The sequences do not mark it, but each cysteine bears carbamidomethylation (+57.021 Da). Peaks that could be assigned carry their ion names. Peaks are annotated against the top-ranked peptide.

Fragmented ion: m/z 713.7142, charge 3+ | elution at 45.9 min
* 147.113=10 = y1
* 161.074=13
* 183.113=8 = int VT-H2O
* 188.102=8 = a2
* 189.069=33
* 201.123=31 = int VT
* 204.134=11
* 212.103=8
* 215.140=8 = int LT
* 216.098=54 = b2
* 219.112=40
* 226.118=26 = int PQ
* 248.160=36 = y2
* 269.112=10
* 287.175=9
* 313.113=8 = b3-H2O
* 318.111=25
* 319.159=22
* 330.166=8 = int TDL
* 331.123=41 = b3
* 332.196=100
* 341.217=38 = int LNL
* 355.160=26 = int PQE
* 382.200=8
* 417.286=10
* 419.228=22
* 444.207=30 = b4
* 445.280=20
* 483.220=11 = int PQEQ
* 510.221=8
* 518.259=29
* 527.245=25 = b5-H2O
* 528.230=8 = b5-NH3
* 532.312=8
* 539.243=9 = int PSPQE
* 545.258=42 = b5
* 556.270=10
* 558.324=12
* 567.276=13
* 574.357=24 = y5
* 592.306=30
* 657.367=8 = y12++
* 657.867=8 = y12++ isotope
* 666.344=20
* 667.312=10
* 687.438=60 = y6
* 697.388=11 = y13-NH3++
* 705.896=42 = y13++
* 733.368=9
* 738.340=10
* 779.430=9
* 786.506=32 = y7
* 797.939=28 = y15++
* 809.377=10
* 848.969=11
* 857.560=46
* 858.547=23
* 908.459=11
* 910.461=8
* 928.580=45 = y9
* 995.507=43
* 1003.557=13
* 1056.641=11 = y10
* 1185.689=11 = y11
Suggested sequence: NTDLTPSPQEQAAVLNLVTK
Confidence: 0.99
Alternatives: none
Mods: none
Mass error: -0.5 ppm
Bond coverage: 14 of 19
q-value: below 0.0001
Protein match: DZF domain-containing protein (NEZAVI_LOCUS1728, A0A9P0E2J1)
Position in protein: 67-86
Organism: Nezara viridula
Observed mass: 2138.121 Da
Residues whose order the peaks leave open: N1-T2, P6-S7, N16-V18

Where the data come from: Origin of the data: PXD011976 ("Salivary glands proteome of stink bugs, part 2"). The sample was sourced from Nezara viridula. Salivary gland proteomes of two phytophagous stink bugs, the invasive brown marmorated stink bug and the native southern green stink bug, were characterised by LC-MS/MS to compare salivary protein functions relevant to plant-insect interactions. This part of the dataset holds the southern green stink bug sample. Sample conditions: material: salivary glands; sex and stage: mature female; extract: soluble protein extract, trypsin digest. Proteolysis: trypsin. Analysis was carried out on Q Exactive Plus.